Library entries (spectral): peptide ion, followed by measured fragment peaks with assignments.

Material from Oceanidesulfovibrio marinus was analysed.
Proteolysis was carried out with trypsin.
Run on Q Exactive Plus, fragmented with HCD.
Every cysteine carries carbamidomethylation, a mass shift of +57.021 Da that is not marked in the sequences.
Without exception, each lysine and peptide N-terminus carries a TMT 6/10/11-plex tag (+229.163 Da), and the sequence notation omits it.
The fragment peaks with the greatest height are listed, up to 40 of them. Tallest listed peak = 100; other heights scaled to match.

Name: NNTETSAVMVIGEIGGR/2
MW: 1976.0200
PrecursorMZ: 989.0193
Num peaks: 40
109.888 39
109.893 24
109.943 39
109.948 25
133.061 23
175.119 33 y1
190.082 43
220.600 25
230.113 28
230.170 73 intact tag
258.108 49
301.150 30
303.166 27
329.144 23
344.213 43 b1
402.245 54 y4
449.247 29
458.253 49 b2
514.794 64
523.762 25
559.317 72
588.309 31 y6
600.836 42
609.841 33
688.346 37 b4
701.391 31 y7
709.390 77
846.481 24
915.499 26
933.507 39
947.462 24 b7
967.008 26
980.013 43 p-H2O^2
980.506 100 p-NH3^2
1028.584 33
1046.591 26
1117.629 86
1177.567 22 b9
1276.639 26 b10
1819.905 26
Certainty: almost certain, 99%

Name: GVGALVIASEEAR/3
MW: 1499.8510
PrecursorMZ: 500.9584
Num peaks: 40
102.055 10 imm. E
110.071 20
120.081 32
157.133 9 internal AL-CO
158.092 10 y1-NH3
175.119 40 y1
185.128 9 internal AL
185.164 10
220.815 7
230.170 44 intact tag
246.156 23 y2
248.180 20
270.108 8
272.191 7
273.694 7
359.212 8
375.198 11 y3
376.275 42
386.259 18 b2
421.257 10
430.249 23
443.280 8 b3
471.310 8
472.351 17
499.344 14
504.239 9 y4
513.359 10
514.318 60 b4
546.380 19
577.315 12
584.396 20
591.273 50 y5
599.407 11 a5
627.402 100 b5
644.300 7 y6-H2O
662.309 63 y6
713.442 9
726.470 61 b6
775.393 35 y7
842.480 8
Certainty: almost certain, 99%

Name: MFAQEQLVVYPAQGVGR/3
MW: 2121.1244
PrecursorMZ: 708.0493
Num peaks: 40
101.071 18 imm. Q
102.055 16 imm. E
120.081 10 imm. F
136.076 24 imm. Y
175.119 14 y1
230.170 39 intact tag
240.098 21 internal QE-H2O
241.081 14
258.108 27 internal QE
342.692 25 y7^2
345.197 28
354.192 16
376.275 34
418.712 48
427.225 14
482.741 30
489.359 13
492.265 13
508.279 16 b2
516.760 16
539.283 38
579.316 40 b3
587.326 10 y6
590.407 12
623.305 16
661.444 14
684.378 100 y7
698.890 10
754.346 13
764.460 17
792.484 13
825.384 10
836.416 25 b5
847.441 61 y8
946.510 65 y9
964.475 58 b6
1045.579 31 y10
1070.595 10
1077.560 24 b7
1257.659 32
Certainty: almost certain, 99%